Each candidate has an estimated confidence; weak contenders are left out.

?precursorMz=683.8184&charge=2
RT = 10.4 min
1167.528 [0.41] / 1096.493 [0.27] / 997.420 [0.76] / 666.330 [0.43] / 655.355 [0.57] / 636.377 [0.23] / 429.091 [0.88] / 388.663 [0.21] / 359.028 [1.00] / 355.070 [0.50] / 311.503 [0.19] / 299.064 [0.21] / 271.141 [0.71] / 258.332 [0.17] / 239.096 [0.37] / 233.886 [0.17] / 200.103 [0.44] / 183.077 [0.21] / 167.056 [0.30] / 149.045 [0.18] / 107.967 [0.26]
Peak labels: {"666.33": "y7", "997.42": "y10 +SED", "1096.49": "y11 +V", "1167.53": "y12 +A", "200.10": "b2 +AQ", "271.14": "b3 +A", "183.08": "b2-NH3"}
Putative IDs:
* AQAVSEDAGGNEGR(+6.02) [85%]
* something unlisted [15%]
Modifications: a heavy SILAC label on R14
Molecular formula: C46[13C]6H85N19O24
Calculated monoisotopic mass: 1365.6216 Da
Precursor mass error: +0.5 ppm
Intensity explained: 38%
Backbone bonds with an ion: 4 of 13
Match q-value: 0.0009
Precursor neutral mass: 1365.622 Da
Residues whose order the peaks leave open: A1-Q2, S5-D7, A8-R14

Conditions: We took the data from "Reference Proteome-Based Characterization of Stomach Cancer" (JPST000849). The sample comes from Homo sapiens. Sample conditions: strain: SNU-16; material: cells; health: stomach cancer; fraction: fraction 6. Digestion enzyme: trypsin. Spectra were acquired by HCD fragmentation; the instrument was Q Exactive.